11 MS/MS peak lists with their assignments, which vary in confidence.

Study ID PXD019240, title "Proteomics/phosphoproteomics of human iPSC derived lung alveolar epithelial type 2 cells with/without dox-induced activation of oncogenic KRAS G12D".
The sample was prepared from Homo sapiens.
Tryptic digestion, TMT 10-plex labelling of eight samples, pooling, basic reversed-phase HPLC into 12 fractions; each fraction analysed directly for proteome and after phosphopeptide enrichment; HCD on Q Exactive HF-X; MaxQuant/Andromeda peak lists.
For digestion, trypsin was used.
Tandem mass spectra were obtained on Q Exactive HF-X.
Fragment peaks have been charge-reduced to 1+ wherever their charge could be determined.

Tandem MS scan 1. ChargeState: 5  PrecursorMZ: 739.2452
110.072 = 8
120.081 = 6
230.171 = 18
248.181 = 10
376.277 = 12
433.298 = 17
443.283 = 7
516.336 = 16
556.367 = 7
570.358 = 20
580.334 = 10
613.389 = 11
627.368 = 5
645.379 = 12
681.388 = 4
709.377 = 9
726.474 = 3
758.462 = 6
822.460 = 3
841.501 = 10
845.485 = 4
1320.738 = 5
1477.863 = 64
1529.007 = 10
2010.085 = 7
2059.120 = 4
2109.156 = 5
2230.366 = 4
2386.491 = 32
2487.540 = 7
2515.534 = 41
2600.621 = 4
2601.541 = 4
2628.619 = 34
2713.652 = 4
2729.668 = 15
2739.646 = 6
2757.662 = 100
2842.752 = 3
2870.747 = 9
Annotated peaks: -
Best match: none found
Observed mass: 3691.190 Da

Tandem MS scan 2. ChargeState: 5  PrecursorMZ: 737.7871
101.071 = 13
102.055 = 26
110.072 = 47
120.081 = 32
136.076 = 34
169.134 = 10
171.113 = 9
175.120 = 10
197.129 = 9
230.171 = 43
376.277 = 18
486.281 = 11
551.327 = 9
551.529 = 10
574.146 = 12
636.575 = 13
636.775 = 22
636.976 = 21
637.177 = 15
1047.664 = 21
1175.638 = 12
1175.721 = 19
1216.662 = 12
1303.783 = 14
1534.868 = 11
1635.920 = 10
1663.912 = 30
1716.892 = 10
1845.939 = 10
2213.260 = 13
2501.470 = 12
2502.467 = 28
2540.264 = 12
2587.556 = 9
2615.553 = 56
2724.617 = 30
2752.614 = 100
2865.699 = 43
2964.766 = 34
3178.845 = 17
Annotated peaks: 175.120 = y1 +R, 636.976 = y13+++, 1047.664 = b5, 1175.721 = b6 +Q, 1303.783 = b7 +Q, 1534.868 = b10 +SGS, 1663.912 = b11 +E, 1635.920 = a11, 101.071 = imm(Q), 102.055 = imm(E), 110.072 = imm(H), 120.081 = imm(F), 230.171 = whole tag
Best match: [TMT6plex]-AFLEK[TMT6plex]QQSGSELEELMNK[TMT6plex]FHSM[Oxidation]NQR
Estimated confidence: 0.60
Other contenders: [TMT6plex]-AFLEK[TMT6plex]QQSGSELEELM[Oxidation]NK[TMT6plex]FHSMNQR (prob. 0.25)
The doubt is over which residue is modified.
Observed mass: 3683.899 Da

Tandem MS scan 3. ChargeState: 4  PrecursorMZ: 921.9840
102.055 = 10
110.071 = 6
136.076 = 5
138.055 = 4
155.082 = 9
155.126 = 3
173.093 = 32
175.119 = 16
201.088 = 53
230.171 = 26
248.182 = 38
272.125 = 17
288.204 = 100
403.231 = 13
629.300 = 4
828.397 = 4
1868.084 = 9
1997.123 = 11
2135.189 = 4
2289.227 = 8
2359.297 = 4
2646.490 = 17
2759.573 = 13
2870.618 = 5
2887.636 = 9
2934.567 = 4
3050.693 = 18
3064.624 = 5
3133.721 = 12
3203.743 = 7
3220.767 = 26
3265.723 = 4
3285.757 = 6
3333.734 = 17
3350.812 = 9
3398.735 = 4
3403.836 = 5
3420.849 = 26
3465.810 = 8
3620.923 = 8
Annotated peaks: 175.119 = y1 +R, 288.204 = y2 +L, 403.231 = y3 +D, 3265.723 = b23-NH3, 3333.734 = b24-CH4SO, 102.055 = imm(E), 110.071 = imm(H), 136.076 = imm(Y), 230.171 = whole tag
Best match: [TMT6plex]-AEAESM[Oxidation]YQIK[TMT6plex]YEELQSLAGK[TMT6plex]HGDDLR
Estimated confidence: 0.60
Other contenders: n/a
Observed mass: 3683.907 Da

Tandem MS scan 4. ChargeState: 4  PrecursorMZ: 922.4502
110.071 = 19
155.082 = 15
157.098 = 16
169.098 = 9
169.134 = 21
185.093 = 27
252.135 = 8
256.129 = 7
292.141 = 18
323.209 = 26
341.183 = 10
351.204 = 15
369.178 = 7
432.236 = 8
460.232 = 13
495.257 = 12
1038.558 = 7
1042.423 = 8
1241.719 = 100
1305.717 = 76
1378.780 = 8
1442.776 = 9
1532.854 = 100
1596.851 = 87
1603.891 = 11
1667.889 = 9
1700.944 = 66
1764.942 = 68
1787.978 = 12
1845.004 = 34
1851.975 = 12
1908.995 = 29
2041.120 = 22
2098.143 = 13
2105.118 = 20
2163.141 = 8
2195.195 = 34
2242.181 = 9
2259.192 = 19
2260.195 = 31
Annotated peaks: 1038.558 = y7, 1305.717 = y10 +PAV, 1442.776 = y11 +H, 1596.851 = y13 +PG, 1667.889 = y14 +A, 1764.942 = y15 +P, 1851.975 = y16 +S, 1908.995 = y17 +G, 2105.118 = y19 +PV, 2259.192 = y21 +PG, 185.093 = b2 +[Acetyl]-AA, 369.178 = b4 +PS, 1241.719 = y10-CH4SO, 1378.780 = y11-CH4SO, 1532.854 = y13-CH4SO, 1603.891 = y14-CH4SO, 1700.944 = y15-CH4SO, 1787.978 = y16-CH4SO, 1845.004 = y17-CH4SO, 2041.120 = y19-CH4SO, 2098.143 = y20-CH4SO, 2195.195 = y21-CH4SO, 2242.181 = y21-NH3, 157.098 = a2, 341.183 = a4, 155.082 = int PG, 169.098 = int AP, 252.135 = int PGP, 256.129 = int APS, 292.141 = int PGH, 351.204 = int PGPV, 460.232 = int PAPGH, 495.257 = int PGPVGS, 110.071 = imm(H), 2260.195 = y21 13C
Best match: [Acetyl]-AAPSPSGGGGSGGGSGSGTPGPVGSPAPGHPAVSSM[Oxidation]QGK[TMT6plex]R
Estimated confidence: 0.90
Other contenders: n/a
Modifications: acetylation on the N-terminus, oxidation on M36 and a TMT 6/10/11-plex tag on K39 | Cleavages seen: 12 of 39 | Observed mass: 3685.772 Da

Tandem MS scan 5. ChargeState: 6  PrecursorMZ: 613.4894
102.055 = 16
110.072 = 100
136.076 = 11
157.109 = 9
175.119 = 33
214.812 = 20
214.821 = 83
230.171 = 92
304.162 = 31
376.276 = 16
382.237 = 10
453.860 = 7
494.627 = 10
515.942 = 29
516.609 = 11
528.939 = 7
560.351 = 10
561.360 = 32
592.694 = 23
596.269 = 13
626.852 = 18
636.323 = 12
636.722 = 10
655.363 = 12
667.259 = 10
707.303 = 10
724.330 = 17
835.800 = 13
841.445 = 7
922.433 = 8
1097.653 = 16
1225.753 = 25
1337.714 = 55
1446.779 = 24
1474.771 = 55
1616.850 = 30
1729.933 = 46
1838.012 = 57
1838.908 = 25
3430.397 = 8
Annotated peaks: 175.119 = y1 +R, 304.162 = y2 +E, 596.269 = y4 +YE, 724.330 = y5 +Q, 922.433 = y7 +PT, 636.323 = b3 +[TMT6plex]-YNE, 1337.714 = b7, 1474.771 = b8 +H, 515.942 = b9+++ +A, 1616.850 = b10 +A, 1729.933 = b11 +L, 157.109 = y1-H2O, 707.303 = y5-NH3, 1446.779 = a8, 102.055 = imm(E), 110.072 = imm(H), 136.076 = imm(Y), 230.171 = whole tag
Best match: [TMT6plex]-YNEESQK[TMT6plex]HAALSLSK[TMT6plex]EHNPTQYEER
Estimated confidence: 0.90
Other contenders: n/a
Modifications: a TMT 6/10/11-plex tag on the N-terminus, a TMT 6/10/11-plex tag on K7 and a TMT 6/10/11-plex tag on K15 | Cleavages seen: 11 of 24 | Observed mass: 3674.893 Da

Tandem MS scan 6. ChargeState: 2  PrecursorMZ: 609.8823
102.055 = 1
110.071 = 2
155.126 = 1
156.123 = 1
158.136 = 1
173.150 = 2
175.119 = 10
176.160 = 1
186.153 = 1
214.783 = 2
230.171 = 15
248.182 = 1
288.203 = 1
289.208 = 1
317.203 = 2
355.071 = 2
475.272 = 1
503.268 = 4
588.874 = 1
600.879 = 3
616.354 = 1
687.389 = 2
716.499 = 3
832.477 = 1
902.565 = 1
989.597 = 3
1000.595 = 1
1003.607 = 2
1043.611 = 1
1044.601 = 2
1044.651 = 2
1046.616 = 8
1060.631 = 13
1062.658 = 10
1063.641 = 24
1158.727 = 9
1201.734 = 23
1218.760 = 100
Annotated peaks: 175.119 = y1 +R, 716.499 = y4 +LAK[TMT6plex], 902.565 = y6 +GE, 317.203 = b1 +[TMT6plex]-S, 503.268 = b3 +GE, 616.354 = b4 +L, 687.389 = b5 +A, 1044.651 = b6 +K[TMT6plex], 289.208 = a1, 475.272 = a3, 600.879 = precursor-H2O++, 1218.760 = precursor, 102.055 = imm(E), 230.171 = whole tag
Best match: [TMT6plex]-SGELAK[TMT6plex]R
Estimated confidence: 0.90
Other contenders: n/a
Modifications: a TMT 6/10/11-plex tag on the N-terminus and a TMT 6/10/11-plex tag on K6 | Cleavages seen: 5 of 6 | Observed mass: 1217.750 Da

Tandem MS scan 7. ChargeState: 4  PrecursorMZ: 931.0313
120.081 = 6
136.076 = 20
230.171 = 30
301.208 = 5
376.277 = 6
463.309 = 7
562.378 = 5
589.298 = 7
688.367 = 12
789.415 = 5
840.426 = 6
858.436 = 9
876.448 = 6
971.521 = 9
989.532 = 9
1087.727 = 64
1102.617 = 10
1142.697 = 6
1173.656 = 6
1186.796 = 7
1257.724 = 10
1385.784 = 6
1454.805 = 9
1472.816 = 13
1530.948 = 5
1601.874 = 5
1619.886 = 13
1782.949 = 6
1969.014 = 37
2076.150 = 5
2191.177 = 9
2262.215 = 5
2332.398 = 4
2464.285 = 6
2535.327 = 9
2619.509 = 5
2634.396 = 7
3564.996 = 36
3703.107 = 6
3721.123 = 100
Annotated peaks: 376.277 = y1 +K[TMT6plex], 463.309 = y2 +S, 562.378 = y3 +V, 1087.727 = y6 +PAK[TMT6plex], 1186.796 = y7 +V, 1530.948 = y11, 2332.398 = y16, 2619.509 = y19 +ASE, 301.208 = b1 +[TMT6plex]-A, 589.298 = b4 +GC[Carbamidomethyl]A, 688.367 = b5 +V, 789.415 = b6 +T, 876.448 = b7 +S, 989.532 = b8 +L, 1102.617 = b9 +L, 1173.656 = b10 +A, 2076.150 = b16, 2191.177 = b17 +D, 2262.215 = b18 +A, 2464.285 = b20 +MA, 2535.327 = b21 +A, 2634.396 = b22 +V, 858.436 = b7-H2O, 971.521 = b8-H2O, 3721.123 = precursor, 230.171 = whole tag
Best match: [TMT6plex]-AGC[Carbamidomethyl]AVTSLLASELTK[TMT6plex]DDAMAAVPAK[TMT6plex]VSK[TMT6plex]
Estimated confidence: 0.99
Other contenders: n/a
Modifications: a TMT 6/10/11-plex tag on the N-terminus, carbamidomethylation on C3, a TMT 6/10/11-plex tag on K15, a TMT 6/10/11-plex tag on K25 and a TMT 6/10/11-plex tag on K28 | Cleavages seen: 18 of 27 | Observed mass: 3720.096 Da

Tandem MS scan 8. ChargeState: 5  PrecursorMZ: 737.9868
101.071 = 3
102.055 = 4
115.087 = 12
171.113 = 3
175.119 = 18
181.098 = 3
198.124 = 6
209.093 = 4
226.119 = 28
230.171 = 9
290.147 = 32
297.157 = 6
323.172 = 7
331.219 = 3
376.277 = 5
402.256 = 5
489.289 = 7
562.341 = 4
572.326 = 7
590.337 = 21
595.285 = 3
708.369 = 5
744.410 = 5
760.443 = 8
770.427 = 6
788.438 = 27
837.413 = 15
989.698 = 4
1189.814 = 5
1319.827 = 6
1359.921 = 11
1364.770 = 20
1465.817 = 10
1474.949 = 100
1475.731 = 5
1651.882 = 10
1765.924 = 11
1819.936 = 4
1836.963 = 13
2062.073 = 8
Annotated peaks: 175.119 = y1 +R, 290.147 = y2 +D, 1364.770 = y12, 1465.817 = y13 +T, 1651.882 = y15 +GE, 1765.924 = y16 +N, 1836.963 = y17 +A, 2062.073 = y19 +PQ, 331.219 = b1 +[TMT6plex]-T, 402.256 = b2 +A, 489.289 = b3 +S, 590.337 = b4 +T, 788.438 = b6 +PT, 1819.936 = y17-NH3, 572.326 = b4-H2O, 770.427 = b6-H2O, 562.341 = a4, 760.443 = a6, 171.113 = int GL, 198.124 = int PQ-CO, 226.119 = int PQ, 297.157 = int PQA, 323.172 = int PPQ, 101.071 = imm(Q), 102.055 = imm(E), 230.171 = whole tag
Best match: [TMT6plex]-TASTPTPPQTGGGLEPQANGETPQVAVIVRPDDR
Estimated confidence: 0.90
Other contenders: n/a
Modifications: a TMT 6/10/11-plex tag on the N-terminus | Cleavages seen: 13 of 33 | Observed mass: 3684.898 Da

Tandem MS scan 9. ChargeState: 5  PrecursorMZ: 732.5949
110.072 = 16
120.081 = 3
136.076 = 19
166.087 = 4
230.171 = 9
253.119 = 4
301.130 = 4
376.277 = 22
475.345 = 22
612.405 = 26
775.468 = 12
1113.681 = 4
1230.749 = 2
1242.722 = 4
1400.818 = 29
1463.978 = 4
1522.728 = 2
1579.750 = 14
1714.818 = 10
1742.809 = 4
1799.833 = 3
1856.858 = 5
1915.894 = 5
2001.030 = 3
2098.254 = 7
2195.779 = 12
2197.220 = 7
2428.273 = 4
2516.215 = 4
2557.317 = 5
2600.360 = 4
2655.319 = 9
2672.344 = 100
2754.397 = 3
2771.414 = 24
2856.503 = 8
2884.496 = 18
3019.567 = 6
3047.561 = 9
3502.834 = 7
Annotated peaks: 376.277 = y1 +K[TMT6plex], 475.345 = y2 +V, 612.405 = y3 +H, 775.468 = y4 +Y, 1113.681 = b6, 1242.722 = b7 +E, 2428.273 = b18, 2557.317 = b19 +E, 2672.344 = b20 +D, 2771.414 = b21 +V, 2884.496 = b22 +I, 3047.561 = b23 +Y, 2001.030 = b14-NH3, 2655.319 = b20-NH3, 2754.397 = b21-NH3, 2856.503 = a22, 3019.567 = a23, 301.130 = int YH, 110.072 = imm(H), 136.076 = imm(Y), 230.171 = whole tag
Best match: [TMT6plex]-K[TMT6plex]APSRDEPC[Carbamidomethyl]SSTSRPALEEDVIYHVK[TMT6plex]
Estimated confidence: 0.90
Other contenders: n/a
Modifications: a TMT 6/10/11-plex tag on the N-terminus, a TMT 6/10/11-plex tag on K1, carbamidomethylation on C9 and a TMT 6/10/11-plex tag on K26 | Cleavages seen: 10 of 25 | Observed mass: 3657.938 Da

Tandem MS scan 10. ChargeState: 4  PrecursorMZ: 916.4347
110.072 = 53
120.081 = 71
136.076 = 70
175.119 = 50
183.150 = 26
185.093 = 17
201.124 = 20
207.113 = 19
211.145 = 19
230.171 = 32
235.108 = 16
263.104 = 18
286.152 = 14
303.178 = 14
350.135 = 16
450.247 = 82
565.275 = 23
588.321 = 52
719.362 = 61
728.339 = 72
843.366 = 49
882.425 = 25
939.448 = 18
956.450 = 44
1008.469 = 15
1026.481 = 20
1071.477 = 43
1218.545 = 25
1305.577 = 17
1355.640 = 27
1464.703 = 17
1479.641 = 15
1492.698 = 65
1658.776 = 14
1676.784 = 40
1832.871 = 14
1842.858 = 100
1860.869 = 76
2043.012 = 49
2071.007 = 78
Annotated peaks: 175.119 = y1 +R, 303.178 = y2 +Q, 450.247 = y3 +F, 565.275 = y4 +D, 728.339 = y5 +Y, 843.366 = y6 +D, 956.450 = y7 +L, 1071.477 = y8 +D, 1218.545 = y9 +F, 1305.577 = y10 +S, 1479.641 = y12 +SS, 588.321 = b4, 719.362 = b5 +M, 882.425 = b6 +Y, 939.448 = b7 +G, 1026.481 = b8 +S, 1355.640 = b11 +VTE, 1492.698 = b12 +H, 1676.784 = b14 +PS, 1860.869 = b16 +PS, 2071.007 = b18 +PL, 286.152 = y2-NH3, 1008.469 = b8-H2O, 1658.776 = b14-H2O, 1842.858 = b16-H2O, 1464.703 = a12, 1832.871 = a16, 2043.012 = a18, 183.150 = int PL-CO, 185.093 = int PS, 201.124 = int VT, 207.113 = int SF-CO, 211.145 = int PL, 235.108 = int SF, 263.104 = int FD, 350.135 = int SFD, 110.072 = imm(H), 120.081 = imm(F), 136.076 = imm(Y), 230.171 = whole tag
Best match: [TMT6plex]-SAAEMYGSVTEHPSPSPLLSSSFDLDYDFQR
Estimated confidence: 0.99
Other contenders: n/a
Modifications: a TMT 6/10/11-plex tag on the N-terminus | Cleavages seen: 21 of 30 | Observed mass: 3661.710 Da

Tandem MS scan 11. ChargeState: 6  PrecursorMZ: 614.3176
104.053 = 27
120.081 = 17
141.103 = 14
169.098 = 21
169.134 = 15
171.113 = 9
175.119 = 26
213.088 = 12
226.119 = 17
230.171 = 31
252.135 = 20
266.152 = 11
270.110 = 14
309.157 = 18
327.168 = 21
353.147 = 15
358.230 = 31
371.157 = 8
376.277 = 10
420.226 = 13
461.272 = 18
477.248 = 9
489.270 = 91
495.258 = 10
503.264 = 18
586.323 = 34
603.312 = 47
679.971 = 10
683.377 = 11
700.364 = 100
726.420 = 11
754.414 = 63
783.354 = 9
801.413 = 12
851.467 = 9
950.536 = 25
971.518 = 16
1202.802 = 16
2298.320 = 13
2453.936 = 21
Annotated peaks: 175.119 = y1 +R, 603.312 = y5, 700.364 = y6 +P, 801.413 = y7 +T, 971.518 = y9 +GL, 358.230 = b2 +[TMT6plex]-GA, 489.270 = b3 +M, 586.323 = b4 +P, 683.377 = b5 +P, 754.414 = b6 +A, 851.467 = b7 +P, 950.536 = b8 +V, 461.272 = a3, 726.420 = a6, 141.103 = int PA-CO, 169.098 = int PA, 171.113 = int LG, 213.088 = int PD, 226.119 = int PAG, 252.135 = int PPG, 266.152 = int PPA, 270.110 = int PDG, 327.168 = int PAGT, 371.157 = int PDGT, 420.226 = int PAPPG, 495.258 = int PAGTPA, 104.053 = imm(M), 230.171 = whole tag
Best match: [TMT6plex]-GAMPPAPVPAGTPAPPGPATMMPDGTLGLTPPTTER
Estimated confidence: 0.90
Other contenders: n/a
Modifications: a TMT 6/10/11-plex tag on the N-terminus | Cleavages seen: 12 of 35 | Observed mass: 3679.862 Da